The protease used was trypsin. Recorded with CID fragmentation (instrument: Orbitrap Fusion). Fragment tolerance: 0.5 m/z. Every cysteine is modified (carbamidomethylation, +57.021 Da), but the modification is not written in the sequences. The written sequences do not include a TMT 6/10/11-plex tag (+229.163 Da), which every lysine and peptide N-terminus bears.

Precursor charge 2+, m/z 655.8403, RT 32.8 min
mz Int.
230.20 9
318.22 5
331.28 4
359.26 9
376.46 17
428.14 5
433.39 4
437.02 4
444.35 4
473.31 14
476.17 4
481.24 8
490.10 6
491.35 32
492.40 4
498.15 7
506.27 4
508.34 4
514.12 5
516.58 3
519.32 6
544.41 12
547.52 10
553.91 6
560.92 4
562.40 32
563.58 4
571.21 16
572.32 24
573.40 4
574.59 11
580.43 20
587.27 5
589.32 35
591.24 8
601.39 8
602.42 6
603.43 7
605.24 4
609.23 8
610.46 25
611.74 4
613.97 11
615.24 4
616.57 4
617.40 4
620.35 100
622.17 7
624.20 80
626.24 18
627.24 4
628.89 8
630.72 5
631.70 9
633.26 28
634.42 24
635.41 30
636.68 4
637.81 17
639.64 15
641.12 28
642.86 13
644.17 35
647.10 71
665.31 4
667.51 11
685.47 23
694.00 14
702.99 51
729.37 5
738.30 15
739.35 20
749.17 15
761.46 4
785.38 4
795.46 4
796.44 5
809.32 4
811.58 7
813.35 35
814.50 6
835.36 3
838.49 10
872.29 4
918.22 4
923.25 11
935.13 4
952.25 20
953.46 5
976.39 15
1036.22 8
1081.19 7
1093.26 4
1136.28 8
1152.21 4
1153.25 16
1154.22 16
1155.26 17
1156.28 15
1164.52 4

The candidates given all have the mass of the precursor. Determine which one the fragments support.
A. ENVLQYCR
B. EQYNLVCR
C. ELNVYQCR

(A)

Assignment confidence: very high
Peak labels: a1 (331.28), b1 (359.26), b2 (473.31), y3-NH3 (481.24), y3 (498.15), a3 (544.41), b3 (572.32), b3 isotope (573.40), y4-NH3 (609.23), y4 (626.24), y4 isotope (627.24), p-H2O++ (647.10), b4 (685.47), y5 (739.35), b5-H2O (795.46), b5-NH3 (796.44), b5 (813.35), b5 isotope (814.50), y6 (838.49), b6 (976.39)